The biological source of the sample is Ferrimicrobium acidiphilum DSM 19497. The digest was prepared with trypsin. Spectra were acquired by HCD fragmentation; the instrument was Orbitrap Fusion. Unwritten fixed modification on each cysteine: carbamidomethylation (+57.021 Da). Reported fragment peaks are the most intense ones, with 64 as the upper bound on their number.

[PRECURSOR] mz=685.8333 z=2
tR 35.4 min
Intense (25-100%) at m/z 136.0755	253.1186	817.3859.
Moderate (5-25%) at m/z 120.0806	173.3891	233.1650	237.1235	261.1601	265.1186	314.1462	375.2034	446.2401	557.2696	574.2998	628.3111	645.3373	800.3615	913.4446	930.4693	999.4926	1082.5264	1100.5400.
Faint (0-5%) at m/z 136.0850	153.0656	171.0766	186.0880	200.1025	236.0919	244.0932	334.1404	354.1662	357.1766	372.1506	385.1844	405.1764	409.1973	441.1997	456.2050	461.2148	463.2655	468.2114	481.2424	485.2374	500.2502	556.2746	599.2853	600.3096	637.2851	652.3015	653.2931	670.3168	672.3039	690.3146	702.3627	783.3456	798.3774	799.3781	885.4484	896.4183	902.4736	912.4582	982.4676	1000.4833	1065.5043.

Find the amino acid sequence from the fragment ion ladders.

The precursor has m/z 685.8333 and charge 2+, which gives a neutral mass of 1369.652 Da.

y ladder, read from the C-terminal end, beginning with water plus a proton (19.018):
y2 253.1186: +234.1008 = a gap consistent with A + Y, or F + S, or H + P
y3 354.1662: +101.0476 = T
y4 441.1997: +87.0335 = S
What is left from the last y ion to MH+: 929.46 = an open gap

b ions, from the N-terminus, starting at a proton (1.007):
b2 261.1601: +260.1528 = a gap consistent with F + L/I
b3 375.2034: +114.0433 = N
b4 446.2401: +71.0367 = A
b5 574.2998: +128.0597 = Q
b6 645.3373: +71.0375 = A
b7 702.3627: +57.0254 = G
b8 817.3859: +115.0232 = D
b9 930.4693: +113.0834 = L/I

Reading, N- to C-terminus: (260.1528 Da)NAQAGDLST(234.1008 Da) (unresolved stretches are given as masses). Mass does not tell L from I, so L stands for either.

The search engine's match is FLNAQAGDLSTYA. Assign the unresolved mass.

Gap 260.1528 -> FL (260.152)
Gap 234.1008 -> YA (234.100)
The peptide's calculated mass is 1369.651 Da.

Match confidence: 99%
Peak labels:
| m/z | ion |
|---|---|
| 120.0806 | imm. F |
| 136.0755 | imm. Y |
| 186.0880 | int. NA |
| 200.1025 | int. AQ |
| 233.1650 | a2 |
| 237.1235 | int. TY-CO |
| 244.0932 | int. AGD |
| 253.1186 | y2 |
| 261.1601 | b2 |
| 265.1186 | int. TY |
| 314.1462 | int. NAQ |
| 354.1662 | y3 |
| 357.1766 | int. AGDL |
| 372.1506 | int. QAGD |
| 375.2034 | b3 |
| 385.1844 | int. NAQA |
| 441.1997 | y4 |
| 446.2401 | b4 |
| 557.2696 | b5-NH3 |
| 574.2998 | b5 |
| 628.3111 | b6-NH3 |
| 645.3373 | b6 |
| 702.3627 | b7 |
| 799.3781 | b8-H2O |
| 800.3615 | b8-NH3 |
| 817.3859 | b8 |
| 902.4736 | a9 |
| 912.4582 | b9-H2O |
| 913.4446 | b9-NH3 |
| 930.4693 | b9 |
| 999.4926 | b10-H2O |
| 1000.4833 | b10-NH3 |
| 1100.5400 | b11-H2O |